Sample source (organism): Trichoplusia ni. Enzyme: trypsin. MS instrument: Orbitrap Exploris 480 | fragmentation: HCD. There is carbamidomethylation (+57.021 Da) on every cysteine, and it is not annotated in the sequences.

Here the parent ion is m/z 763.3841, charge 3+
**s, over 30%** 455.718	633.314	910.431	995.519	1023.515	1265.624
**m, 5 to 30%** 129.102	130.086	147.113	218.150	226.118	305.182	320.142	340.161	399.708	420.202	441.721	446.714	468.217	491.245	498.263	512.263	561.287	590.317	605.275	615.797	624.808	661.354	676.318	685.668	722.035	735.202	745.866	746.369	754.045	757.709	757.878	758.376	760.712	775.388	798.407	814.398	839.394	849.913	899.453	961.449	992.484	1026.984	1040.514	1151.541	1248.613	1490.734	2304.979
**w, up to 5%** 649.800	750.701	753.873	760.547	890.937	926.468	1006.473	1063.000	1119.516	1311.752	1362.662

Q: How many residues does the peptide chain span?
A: The peptide is 22 residues long.

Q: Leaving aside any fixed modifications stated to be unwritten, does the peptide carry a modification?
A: The answer is no.

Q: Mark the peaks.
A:
147.113	y1
218.150	y2
305.182	y3
491.245	y5
590.317	y6
661.354	y7
798.407	y8
399.708	y8²⁺
926.468	y9
1040.514	y10
1265.624	y12
633.314	y12²⁺
320.142	b6²⁺
839.394	b8
910.431	b9
455.718	b9²⁺
1023.515	b10
512.263	b10²⁺
1248.613	b12
1362.662	b13
1490.734	b14
745.866	b14²⁺
814.398	b15²⁺
849.913	b16²⁺
899.453	b17²⁺
992.484	b19²⁺
129.102	y1-H2O
130.086	y1-NH3
1151.541	y11-NH3
446.714	b9-H2O²⁺
890.937	b17-NH3²⁺
1026.984	b20-H2O²⁺
1063.000	b21-NH3²⁺
995.519	a10
757.709	p-NH3³⁺
226.118	int(PQ)
340.161	int(PQN)
468.217	int(PQNQ)
605.275	int(PQNQH)
676.318	int(PQNQHA)
746.369	b14²⁺ M+1

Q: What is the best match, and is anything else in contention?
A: AGGHCRLSAIPQNQHAVADSAK (confidence 99%)

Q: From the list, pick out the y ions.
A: y1, y2, y3, y5, y6, y7, y8, y9, y10 and y12.

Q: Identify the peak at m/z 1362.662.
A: mz=1362.662; ion=b13; description=the first 13 residues (AGGHCRLSAIPQN), charge 1+

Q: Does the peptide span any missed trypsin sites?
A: The number of missed sites is 1: after R6.